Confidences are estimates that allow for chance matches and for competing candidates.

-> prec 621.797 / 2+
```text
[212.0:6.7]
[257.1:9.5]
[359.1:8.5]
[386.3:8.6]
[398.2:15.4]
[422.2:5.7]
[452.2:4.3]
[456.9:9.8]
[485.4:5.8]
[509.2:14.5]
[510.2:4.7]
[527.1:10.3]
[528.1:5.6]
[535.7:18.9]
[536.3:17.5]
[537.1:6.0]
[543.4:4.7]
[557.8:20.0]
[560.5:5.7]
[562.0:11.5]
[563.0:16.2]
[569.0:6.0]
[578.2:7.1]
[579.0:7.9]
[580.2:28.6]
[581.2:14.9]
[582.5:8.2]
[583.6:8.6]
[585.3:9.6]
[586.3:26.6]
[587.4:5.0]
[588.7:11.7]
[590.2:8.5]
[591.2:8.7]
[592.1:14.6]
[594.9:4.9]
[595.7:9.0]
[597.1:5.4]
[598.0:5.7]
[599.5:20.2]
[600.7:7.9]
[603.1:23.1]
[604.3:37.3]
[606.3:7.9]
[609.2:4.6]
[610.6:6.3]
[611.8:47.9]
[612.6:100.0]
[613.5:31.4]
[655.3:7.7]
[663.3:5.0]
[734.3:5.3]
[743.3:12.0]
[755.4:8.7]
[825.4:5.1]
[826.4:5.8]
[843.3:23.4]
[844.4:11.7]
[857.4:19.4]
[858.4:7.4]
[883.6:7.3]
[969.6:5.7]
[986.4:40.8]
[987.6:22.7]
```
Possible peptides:
1) AK[Carbamidomethyl]ENYAGNYR: 40%
2) [Carbamidomethyl]-AKENYAGNYR: 30%
The site of the modification is ambiguous.
Measured neutral mass: 1241.579 Da
Marked peaks (top candidate): b2 at 257.1 | b3 at 386.3 | y3 at 452.2 | y4 at 509.2 | y4 M+1 at 510.2 | y5 at 580.2 | y9 2+ at 586.3 | precursor-H2O 2+ at 612.6 | b5 at 663.3 | b6 at 734.3 | y6 at 743.3 | y7 at 857.4 | y7 M+1 at 858.4 | y8 at 986.4 | y8 M+1 at 987.6

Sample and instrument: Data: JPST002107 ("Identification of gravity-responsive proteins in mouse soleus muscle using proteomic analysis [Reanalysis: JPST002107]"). Sample organism: Mus musculus. Digestion was done with trypsin. Instrument: LTQ Orbitrap Elite (fragmentation by CID). Expect fragment mass errors of up to 0.5 m/z.